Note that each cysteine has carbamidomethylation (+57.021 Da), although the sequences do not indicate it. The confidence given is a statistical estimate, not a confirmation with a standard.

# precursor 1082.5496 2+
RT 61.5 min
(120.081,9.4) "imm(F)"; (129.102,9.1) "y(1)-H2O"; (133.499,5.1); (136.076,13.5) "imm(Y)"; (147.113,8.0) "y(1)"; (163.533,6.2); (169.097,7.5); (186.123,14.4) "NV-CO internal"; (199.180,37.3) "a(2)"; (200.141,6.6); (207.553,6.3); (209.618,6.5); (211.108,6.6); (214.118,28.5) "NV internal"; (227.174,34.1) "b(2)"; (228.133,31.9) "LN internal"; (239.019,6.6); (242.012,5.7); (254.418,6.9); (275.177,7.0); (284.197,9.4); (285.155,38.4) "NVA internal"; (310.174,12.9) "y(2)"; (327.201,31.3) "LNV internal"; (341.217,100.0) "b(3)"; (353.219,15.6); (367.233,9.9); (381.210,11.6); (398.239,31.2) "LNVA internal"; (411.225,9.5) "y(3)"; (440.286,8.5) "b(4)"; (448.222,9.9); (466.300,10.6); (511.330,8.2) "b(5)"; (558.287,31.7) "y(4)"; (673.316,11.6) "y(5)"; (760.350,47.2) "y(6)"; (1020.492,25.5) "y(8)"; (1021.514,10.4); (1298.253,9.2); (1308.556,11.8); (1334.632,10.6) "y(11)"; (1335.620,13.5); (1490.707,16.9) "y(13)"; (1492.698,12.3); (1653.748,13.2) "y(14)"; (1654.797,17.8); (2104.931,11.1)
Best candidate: ILNVAYGVENAFLSDFTYK - 99%
Chemical formula: C102H150N22O30; Calculated monoisotopic mass: 2163.0888 Da; Precursor error: -1.9 ppm; Intensity explained: 72%; Cleavages seen: 13 of 18; From protein: Dual specificity protein phosphatase 19 (DUSP19, Q8WTR2); Order not shown by the fragments: G7-V8, E9-A11, F12-L13

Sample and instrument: Organism: Homo sapiens. The fragmentation method was HCD.